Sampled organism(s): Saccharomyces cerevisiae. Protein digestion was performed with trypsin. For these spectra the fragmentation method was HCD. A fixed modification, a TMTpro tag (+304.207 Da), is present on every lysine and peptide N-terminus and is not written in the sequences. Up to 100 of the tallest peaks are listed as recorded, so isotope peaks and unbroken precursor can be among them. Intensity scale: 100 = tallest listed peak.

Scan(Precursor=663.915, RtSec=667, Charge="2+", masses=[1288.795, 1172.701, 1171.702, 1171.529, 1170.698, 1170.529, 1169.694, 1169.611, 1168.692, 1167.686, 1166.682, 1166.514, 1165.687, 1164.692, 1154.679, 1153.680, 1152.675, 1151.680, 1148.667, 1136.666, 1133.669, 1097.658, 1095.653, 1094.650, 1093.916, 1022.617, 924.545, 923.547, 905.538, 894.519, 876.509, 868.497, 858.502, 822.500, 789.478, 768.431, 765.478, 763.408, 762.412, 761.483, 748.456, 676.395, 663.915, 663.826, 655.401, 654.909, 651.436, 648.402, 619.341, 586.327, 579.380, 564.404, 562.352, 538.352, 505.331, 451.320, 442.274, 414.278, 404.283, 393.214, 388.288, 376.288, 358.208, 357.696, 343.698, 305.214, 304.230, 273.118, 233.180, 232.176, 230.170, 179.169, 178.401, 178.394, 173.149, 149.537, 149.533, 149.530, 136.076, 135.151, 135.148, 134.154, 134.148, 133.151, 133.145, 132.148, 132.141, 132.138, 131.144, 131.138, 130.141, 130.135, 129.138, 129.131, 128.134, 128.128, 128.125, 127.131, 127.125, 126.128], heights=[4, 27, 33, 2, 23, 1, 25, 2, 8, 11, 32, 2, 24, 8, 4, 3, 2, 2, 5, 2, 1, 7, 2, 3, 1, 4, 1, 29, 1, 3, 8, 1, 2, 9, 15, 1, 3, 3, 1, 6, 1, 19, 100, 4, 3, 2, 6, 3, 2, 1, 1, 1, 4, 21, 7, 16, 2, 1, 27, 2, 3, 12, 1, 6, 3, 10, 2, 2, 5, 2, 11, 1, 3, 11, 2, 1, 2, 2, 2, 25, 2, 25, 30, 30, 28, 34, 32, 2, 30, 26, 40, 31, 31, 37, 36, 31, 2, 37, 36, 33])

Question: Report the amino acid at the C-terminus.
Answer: Lysine, symbol K.

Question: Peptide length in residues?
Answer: Number of residues: 7.

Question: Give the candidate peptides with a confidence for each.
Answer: VTGNISK [0.99]

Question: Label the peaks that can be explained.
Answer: reporter 126.128 | reporter 127.125 | reporter 127.131 | reporter 128.125 | reporter 128.128 | reporter 128.134 | reporter 129.131 | reporter 129.138 | reporter 130.135 | reporter 130.141 | reporter 131.138 | reporter 131.144 | reporter 132.138 | reporter 132.141 | reporter 132.148 | reporter 133.145 | reporter 133.151 | reporter 134.148 | reporter 134.154 | reporter 135.148 | reporter 135.151 | internal-TGN 273.118 | intact tag 305.214 | a1 376.288 | b1 404.283 | y1 451.320 | b2 505.331 | y2 538.352 | b3 562.352 | a4 648.402 | y3 651.436 | precursor-H2O 2+ 654.909 | precursor-NH3 2+ 655.401 | precursor 2+ 663.915 | b4 676.395 | y4-NH3 748.456 | a5 761.483 | y4 765.478 | b5 789.478 | y5 822.500 | b6-H2O 858.502 | b6 876.509 | y6-H2O 905.538 | y6 923.547 | y6 isotope 924.545

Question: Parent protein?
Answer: Acetolactate synthase catalytic subunit, mitochondrial (ILV2, P07342), residues 381 to 387.

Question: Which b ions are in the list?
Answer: b1, b2, b3, b4, b5 and b6.

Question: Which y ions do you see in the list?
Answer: y1, y2, y3, y4, y5 and y6.

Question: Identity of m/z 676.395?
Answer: The signal at m/z 676.395 corresponds to b4, namely the first 4 residues (VTGN), charge 1+.